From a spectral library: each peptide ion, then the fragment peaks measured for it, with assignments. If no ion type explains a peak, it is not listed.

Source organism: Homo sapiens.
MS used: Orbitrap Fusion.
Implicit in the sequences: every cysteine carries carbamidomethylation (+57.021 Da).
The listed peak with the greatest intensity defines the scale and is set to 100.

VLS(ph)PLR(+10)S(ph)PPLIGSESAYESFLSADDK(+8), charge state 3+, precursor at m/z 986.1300
120.079 <59> (imm F), 136.074 <73> (imm Y), 137.115 <20> (y1-H2O)
155.126 <19> (y1), 185.163 <29> (a2), 213.158 <15> (b2)
270.151 <37> (y2), 380.155 <23> (b3), 385.175 <27> (y3)
456.215 <24> (y4), 461.739 <22> (b8-H3PO4++), 510.264 <22> (b9-H3PO4++)
543.242 <89> (y5), 559.258 <17> (b9++), 566.802 <35> (b10-H3PO4++)
651.854 <22> (b12-H3PO4++), 656.323 <40> (y6), 825.411 <63> (b7-H3PO4)
890.418 <100> (y8), 1019.461 <70> (y9), 1182.519 <87> (y10)
1230.562 <41> (b10), 1245.677 <30> (b11-H3PO4), 1253.564 <26> (y11)
1340.592 <48> (y12), 1343.660 <22> (b11)
Confidence: firm

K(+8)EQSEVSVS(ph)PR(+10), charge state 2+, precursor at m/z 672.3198
185.127 <6> (y1), 248.149 <15> (b2-H2O), 258.110 <2> (internal EQ)
266.160 <6> (b2), 282.181 <57> (y2), 327.132 <2> (internal EQS-H2O)
345.143 <2> (internal EQS), 351.204 <4> (y3-H3PO4), 376.207 <6> (b3-H2O)
377.198 <2> (b3-NH3), 394.220 <5> (b3), 449.182 <3> (y3)
450.273 <5> (y4-H3PO4), 463.241 <2> (b4-H2O), 481.253 <2> (b4)
537.306 <19> (y5-H3PO4), 592.288 <2> (b5-H2O), 610.297 <4> (b5)
623.336 <100> (precursor-H3PO4++), 635.282 <5> (y5), 636.375 <15> (y6-H3PO4)
663.320 <2> (precursor-H2O++), 681.369 <2> (a6), 691.352 <2> (b6-H2O)
709.366 <6> (b6), 734.355 <3> (y6), 765.420 <9> (y7-H3PO4)
778.387 <2> (b7-H2O), 796.399 <2> (b7), 852.453 <26> (y8-H3PO4)
950.432 <4> (y8), 964.490 <13> (b9-H3PO4), 980.513 <27> (y9-H3PO4)
1060.480 <2> (y9-H2O), 1061.471 <4> (y9-NH3), 1109.557 <25> (y10-H3PO4)
1207.536 <2> (y10)
Confidence: firm

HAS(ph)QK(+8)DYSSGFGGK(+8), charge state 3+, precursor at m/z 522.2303
120.079 <13> (imm F), 136.074 <47> (imm Y), 137.115 <90> (y1-H2O)
155.125 <41> (y1), 181.107 <14> (a2), 209.100 <81> (b2)
212.145 <22> (y2), 251.099 <24> (internal YS), 265.172 <10> (internal QK(+8))
269.166 <56> (y3), 278.121 <28> (b3-H3PO4), 329.159 <70> (b6-H3PO4++)
369.139 <13> (b6-H2O++), 378.146 <17> (b6++), 406.177 <26> (b4-H3PO4)
410.688 <17> (b7-H3PO4++), 473.251 <73> (y5), 489.565 <100> (precursor-H3PO4+++)
542.284 <14> (b5-H3PO4), 560.283 <56> (y6), 629.305 <13> (y7-H2O)
647.312 <98> (y7), 657.309 <19> (b6-H3PO4), 665.311 <25> (y13-H3PO4++)
810.374 <58> (y8), 925.395 <58> (y9)
Confidence: firm